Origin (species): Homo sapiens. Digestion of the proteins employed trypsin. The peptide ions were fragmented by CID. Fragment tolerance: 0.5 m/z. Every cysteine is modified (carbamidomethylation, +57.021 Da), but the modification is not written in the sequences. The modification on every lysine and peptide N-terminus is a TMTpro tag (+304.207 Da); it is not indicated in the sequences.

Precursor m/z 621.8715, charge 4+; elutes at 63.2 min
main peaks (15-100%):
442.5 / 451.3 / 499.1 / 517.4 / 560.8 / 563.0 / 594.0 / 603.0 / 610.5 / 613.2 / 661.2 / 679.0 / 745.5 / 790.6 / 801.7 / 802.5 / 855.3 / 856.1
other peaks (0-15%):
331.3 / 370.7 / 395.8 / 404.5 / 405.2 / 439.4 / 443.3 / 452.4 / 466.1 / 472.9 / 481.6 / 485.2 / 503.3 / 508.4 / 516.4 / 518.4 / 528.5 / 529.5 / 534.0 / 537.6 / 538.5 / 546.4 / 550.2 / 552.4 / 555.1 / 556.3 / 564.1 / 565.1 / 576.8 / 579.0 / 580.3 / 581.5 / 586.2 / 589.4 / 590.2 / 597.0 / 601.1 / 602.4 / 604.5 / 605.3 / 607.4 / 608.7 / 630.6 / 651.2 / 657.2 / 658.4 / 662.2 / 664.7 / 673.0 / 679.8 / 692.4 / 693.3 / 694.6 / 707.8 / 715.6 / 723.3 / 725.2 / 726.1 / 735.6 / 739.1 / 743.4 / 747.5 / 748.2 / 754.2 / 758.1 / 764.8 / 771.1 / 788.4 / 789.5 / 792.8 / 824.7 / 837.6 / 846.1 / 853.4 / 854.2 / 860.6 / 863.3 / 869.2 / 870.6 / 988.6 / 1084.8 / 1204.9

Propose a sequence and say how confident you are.
VLPESNSDVDQLKK (0.99)

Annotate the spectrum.
451.3 y1+
442.5 y2++
499.1 y3++
563.0 y4++
771.1 y8++
404.5 b1+
517.4 b2+
743.4 b4+
516.4 b7++
801.7 b12++
565.1 b8-H2O++
452.4 y1+ M+1
518.4 b2+ M+1

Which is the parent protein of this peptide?
Protection of telomeres protein 1 (POT1, Q9NUX5), residues 277 to 290.

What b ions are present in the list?
b1, b2, b4, b7 and b12.

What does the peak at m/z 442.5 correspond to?
You are looking at y2++ at m/z 442.5, which corresponds to the last 2 residues (KK), charge 2+.

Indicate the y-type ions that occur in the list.
y1, y2, y3, y4 and y8.